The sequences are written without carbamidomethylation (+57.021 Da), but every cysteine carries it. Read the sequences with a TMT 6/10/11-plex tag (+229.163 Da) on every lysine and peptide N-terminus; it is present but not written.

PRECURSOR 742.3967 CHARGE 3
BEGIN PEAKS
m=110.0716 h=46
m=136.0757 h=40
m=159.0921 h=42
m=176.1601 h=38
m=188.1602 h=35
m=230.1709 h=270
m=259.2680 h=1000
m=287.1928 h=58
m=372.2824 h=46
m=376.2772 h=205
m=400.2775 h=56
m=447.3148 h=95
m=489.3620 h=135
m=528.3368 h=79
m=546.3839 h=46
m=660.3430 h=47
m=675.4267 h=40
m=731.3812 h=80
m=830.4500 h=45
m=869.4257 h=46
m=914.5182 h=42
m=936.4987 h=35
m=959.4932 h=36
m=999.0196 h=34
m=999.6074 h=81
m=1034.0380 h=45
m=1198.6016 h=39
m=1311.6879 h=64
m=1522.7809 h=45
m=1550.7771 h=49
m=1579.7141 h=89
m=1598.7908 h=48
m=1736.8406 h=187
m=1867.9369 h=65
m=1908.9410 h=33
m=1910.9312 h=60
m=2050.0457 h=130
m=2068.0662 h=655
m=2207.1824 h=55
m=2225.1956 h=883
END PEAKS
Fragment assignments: 376.2772: y1 +K | 489.3620: y2 +I | 675.4267: y4 +AD | 1198.6016: y9 | 1311.6879: y10 +I | 1598.7908: y13 +GTE | 287.1928: b1 +G | 400.2775: b2 +I | 528.3368: b3 +Q | 914.5182: b7 | 1550.7771: b13 | 1736.8406: b15 +AD | 372.2824: a2 | 1522.7809: a13 | 2225.1956: prec | 230.1709: cleaved tag
Assignment: GIQVGTEIMSGPEADIK + a sodium ion in place of a proton (+21.982 Da) (site open)
Estimated confidence: 0.90
Species: Bacillus subtilis
Neutral mass: 2224.168 Da

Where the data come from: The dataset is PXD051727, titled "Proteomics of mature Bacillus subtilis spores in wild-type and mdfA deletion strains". The biological source of the sample is Bacillus subtilis PY79. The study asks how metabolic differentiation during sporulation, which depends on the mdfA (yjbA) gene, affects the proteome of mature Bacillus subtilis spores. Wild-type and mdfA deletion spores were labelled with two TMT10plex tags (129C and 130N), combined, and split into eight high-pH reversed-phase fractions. Sample details: strain: PY79; material: mature spores; extract: high pH reversed-phase peptide fraction; fraction: 3. The enzyme used for digestion was trypsin. MS instrument: Orbitrap Fusion.